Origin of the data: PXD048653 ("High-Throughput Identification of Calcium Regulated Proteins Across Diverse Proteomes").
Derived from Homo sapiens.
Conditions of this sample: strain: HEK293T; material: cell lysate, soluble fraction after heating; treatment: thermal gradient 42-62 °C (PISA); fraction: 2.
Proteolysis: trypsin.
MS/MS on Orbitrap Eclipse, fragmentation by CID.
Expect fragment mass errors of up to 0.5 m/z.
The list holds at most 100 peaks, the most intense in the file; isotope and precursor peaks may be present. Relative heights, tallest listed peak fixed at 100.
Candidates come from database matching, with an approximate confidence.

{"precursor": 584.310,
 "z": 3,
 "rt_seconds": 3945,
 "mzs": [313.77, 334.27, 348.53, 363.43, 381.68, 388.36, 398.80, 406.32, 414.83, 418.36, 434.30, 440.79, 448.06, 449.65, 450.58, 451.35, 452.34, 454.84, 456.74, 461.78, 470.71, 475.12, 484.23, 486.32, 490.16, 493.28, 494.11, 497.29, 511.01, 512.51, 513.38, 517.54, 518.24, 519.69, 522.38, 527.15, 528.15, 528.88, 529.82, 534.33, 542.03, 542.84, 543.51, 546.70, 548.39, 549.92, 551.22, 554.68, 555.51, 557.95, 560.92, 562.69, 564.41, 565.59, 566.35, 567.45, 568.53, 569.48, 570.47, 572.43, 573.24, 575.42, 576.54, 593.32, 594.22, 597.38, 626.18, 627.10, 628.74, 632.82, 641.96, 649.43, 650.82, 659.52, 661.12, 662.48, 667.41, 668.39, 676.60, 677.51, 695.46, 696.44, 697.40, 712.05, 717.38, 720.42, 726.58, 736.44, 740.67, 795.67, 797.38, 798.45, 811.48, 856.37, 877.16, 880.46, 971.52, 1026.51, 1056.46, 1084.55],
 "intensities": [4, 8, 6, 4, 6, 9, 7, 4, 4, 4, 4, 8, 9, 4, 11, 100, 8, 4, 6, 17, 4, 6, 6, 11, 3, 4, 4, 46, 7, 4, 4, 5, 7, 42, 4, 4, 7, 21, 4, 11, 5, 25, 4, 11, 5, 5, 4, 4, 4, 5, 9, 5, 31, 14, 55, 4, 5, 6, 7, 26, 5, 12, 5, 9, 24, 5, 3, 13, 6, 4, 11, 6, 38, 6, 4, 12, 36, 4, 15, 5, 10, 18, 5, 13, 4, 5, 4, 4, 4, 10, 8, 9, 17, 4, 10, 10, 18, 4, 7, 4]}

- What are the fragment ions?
  451.35 y1+; 452.34 y1+ iso1; 461.78 y5-H2O++; 486.32 b5++; 542.84 b6++; 548.39 y2-H2O+; 566.35 y2+; 567.45 y2+ iso1; 593.32 b7++; 597.38 b2+; 641.96 b8-H2O++; 649.43 y3-H2O+; 650.82 b8++; 667.41 y3+; 696.44 b3+; 697.40 b3+ iso1; 811.48 b4+; 971.52 b5+; 1084.55 b6+

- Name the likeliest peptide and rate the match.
  - (+304.21)-EYVDC(+57.02)LTDK(+304.21), 99%